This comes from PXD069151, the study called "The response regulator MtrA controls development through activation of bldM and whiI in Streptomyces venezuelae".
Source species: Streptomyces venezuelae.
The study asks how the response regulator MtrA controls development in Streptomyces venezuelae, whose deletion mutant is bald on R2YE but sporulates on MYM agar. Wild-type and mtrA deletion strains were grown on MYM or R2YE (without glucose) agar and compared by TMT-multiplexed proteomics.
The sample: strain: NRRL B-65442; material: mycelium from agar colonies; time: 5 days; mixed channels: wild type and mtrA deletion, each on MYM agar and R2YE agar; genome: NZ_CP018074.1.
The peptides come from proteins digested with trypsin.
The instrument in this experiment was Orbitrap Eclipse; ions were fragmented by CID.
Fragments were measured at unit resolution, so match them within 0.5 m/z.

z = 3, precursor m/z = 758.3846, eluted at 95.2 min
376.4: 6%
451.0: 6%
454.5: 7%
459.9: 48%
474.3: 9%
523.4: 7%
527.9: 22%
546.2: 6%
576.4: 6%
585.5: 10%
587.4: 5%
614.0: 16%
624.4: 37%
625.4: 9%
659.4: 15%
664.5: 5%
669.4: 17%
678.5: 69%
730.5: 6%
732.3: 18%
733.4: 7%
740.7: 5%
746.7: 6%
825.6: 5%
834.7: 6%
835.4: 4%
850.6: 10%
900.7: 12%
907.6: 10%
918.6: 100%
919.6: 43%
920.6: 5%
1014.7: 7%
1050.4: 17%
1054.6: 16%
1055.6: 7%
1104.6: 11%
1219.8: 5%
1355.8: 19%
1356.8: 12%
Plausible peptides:
- [TMTpro]-AFTPEGFDGEPSFIDLAR (toss-up)
- [TMTpro]-AFTPEGFDGEPSFLDLAR (toss-up)
Precursor neutral mass: 2272.132 Da
Annotated peaks (best match):
376.4: 6% "b1"
451.0: 6% "none"
454.5: 7% "none"
459.9: 48% "y8^2+"
474.3: 9% "y4"
523.4: 7% "b2"
527.9: 22% "b7^2+"
546.2: 6% "none"
576.4: 6% "none"
585.5: 10% "b8^2+"
587.4: 5% "y5"
614.0: 16% "b9^2+"
624.4: 37% "b3"
625.4: 9% "b3 M+1"
659.4: 15% "none"
664.5: 5% "none"
669.4: 17% "b10-H2O^2+"
678.5: 69% "b10^2+"
730.5: 6% "none"
732.3: 18% "none"
733.4: 7% "none"
740.7: 5% "none"
746.7: 6% "none"
825.6: 5% "y15^2+"
834.7: 6% "none"
835.4: 4% "none"
850.6: 10% "b5"
900.7: 12% "b14^2+"
907.6: 10% "b6"
918.6: 100% "y8"
919.6: 43% "y8 M+1"
920.6: 5% "none"
1014.7: 7% "b16^2+"
1050.4: 17% "b17^2+"
1054.6: 16% "b7"
1055.6: 7% "b7 M+1"
1104.6: 11% "y10"
1219.8: 5% "y11"
1355.8: 19% "b10"
1356.8: 12% "b10 M+1"